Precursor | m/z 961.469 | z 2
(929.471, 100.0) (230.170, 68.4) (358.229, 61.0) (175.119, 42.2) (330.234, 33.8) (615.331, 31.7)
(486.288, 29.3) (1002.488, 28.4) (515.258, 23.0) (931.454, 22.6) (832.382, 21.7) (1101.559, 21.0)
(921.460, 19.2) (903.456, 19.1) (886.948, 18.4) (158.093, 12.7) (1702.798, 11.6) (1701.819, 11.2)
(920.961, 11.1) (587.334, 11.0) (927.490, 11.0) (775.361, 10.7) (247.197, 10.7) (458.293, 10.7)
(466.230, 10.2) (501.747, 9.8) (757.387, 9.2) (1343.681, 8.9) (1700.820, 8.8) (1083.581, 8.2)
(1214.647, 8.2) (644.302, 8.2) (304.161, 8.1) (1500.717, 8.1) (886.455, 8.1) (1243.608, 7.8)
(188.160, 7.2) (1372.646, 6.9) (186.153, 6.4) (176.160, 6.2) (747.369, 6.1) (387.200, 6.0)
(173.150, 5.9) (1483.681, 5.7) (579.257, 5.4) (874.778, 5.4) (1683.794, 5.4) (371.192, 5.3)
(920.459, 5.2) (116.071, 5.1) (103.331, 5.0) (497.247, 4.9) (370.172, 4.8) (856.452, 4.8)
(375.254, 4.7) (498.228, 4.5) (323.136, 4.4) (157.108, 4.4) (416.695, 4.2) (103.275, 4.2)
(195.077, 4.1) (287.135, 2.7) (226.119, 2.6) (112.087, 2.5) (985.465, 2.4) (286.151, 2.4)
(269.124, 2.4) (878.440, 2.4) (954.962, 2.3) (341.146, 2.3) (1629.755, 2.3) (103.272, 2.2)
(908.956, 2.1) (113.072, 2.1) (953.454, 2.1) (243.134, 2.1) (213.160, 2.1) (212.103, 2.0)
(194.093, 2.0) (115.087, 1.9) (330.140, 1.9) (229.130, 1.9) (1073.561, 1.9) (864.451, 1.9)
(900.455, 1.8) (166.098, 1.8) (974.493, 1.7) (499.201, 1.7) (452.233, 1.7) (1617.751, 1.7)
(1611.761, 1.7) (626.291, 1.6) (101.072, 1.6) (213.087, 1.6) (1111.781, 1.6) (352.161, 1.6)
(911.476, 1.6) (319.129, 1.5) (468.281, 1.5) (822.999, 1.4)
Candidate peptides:
* [TMT6plex]-QQEC[Carbamidomethyl]GVAVLEQM[Oxidation]ER (confident)
Mods: a TMT 6/10/11-plex tag on the N-terminus, carbamidomethylation on C4 and oxidation on M12; Elemental formula: C75[13C]4H133N22[15N]O28S2; Calculated mass: 1920.9236 Da; Share of listed intensity explained: 72%; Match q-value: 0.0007; Order taken from the database: Q11-M12
Fragment matches: 929.471 (prec-CH4SO++); 230.170 (tag ion); 358.229 (b1); 175.119 (y1); 330.234 (a1); 615.331 (b3); 486.288 (b2); 1002.488 (b7); 515.258 (y4-CH4SO); 931.454 (b6); 832.382 (b5); 1101.559 (b8); 903.456 (a6); 158.093 (y1-NH3); 587.334 (a3); 927.490 (y8-CH4SO); 775.361 (b4); 458.293 (a2); 757.387 (y6-CH4SO); 1343.681 (b10); 1083.581 (y10-CH4SO); 1214.647 (b9); 644.302 (y5-CH4SO); 304.161 (y2); 1500.717 (y13-CH4SO); 1243.608 (y11-CH4SO); 1372.646 (y12-CH4SO); 747.369 (a4); 387.200 (y3-CH4SO); 579.257 (y4); 371.192 (internal LEQ); 920.459 (y7); 856.452 (y7-CH4SO); 157.108 (y1-H2O); 287.135 (y2-NH3); 112.087 (R-NH3 immonium); 985.465 (b7-NH3); 286.151 (y2-H2O); 243.134 (internal LE); 213.160 (internal VL); 1073.561 (a8); 974.493 (a7); 101.072 (Q immonium); 468.281 (b2-H2O)

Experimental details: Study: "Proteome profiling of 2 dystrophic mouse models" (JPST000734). organism=Mus musculus. Sample conditions: strain: C57BL/6 background; material: tibialis anterior muscle; health: mixed: healthy and Duchenne muscular dystrophy models; time: 80 weeks of age; multiplexed genotypes: wild type, mdx, mdx52 (3 mice each); fraction: IEF fraction 35. Digestion of the proteins employed trypsin. Mass spectrometer Q Exactive, fragmentation HCD.